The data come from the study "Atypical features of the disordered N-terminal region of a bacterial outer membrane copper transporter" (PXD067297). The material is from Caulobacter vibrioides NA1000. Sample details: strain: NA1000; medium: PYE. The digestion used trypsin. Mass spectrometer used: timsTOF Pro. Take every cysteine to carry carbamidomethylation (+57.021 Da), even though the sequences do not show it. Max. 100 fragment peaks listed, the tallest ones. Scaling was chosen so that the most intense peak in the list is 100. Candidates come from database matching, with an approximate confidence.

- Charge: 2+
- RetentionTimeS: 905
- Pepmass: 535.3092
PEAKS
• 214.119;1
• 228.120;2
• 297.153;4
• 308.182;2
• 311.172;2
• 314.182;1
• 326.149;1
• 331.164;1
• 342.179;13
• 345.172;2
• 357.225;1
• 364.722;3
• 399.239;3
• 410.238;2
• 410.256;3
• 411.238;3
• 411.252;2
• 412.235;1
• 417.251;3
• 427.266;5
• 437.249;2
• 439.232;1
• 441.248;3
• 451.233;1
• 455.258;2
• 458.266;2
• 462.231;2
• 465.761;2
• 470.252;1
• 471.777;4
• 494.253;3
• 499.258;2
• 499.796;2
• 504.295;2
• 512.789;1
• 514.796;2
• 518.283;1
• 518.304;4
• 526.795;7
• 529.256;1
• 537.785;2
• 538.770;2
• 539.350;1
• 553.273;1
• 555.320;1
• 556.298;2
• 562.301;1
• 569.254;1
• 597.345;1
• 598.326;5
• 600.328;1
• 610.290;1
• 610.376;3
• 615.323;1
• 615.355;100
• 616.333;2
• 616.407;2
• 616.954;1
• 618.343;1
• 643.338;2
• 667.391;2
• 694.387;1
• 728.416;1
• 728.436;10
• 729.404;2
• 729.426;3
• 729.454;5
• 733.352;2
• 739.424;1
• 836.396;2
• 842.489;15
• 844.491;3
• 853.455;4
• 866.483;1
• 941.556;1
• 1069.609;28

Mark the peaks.
VN internal	214.119
y5^2	308.182
a4	314.182
b4	342.179
y6^2	364.722
y3	417.251
a5	427.266
b5-18	437.249
PTNK internal	441.248
b5	455.258
y9^2	499.796
y4	518.304
prec-17^2	526.795
y5-18	597.345
y5-17	598.326
y5	615.355
y6	728.436
y7	842.489
y8	941.556
prec	1069.609

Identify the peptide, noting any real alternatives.
  AGVNIPTNKR, secure

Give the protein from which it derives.
Small ribosomal subunit protein uS13 (rpsM, B8H4F6), residues 5 to 14.

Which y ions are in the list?
y3, y4, y5, y6, y7, y8 and y9.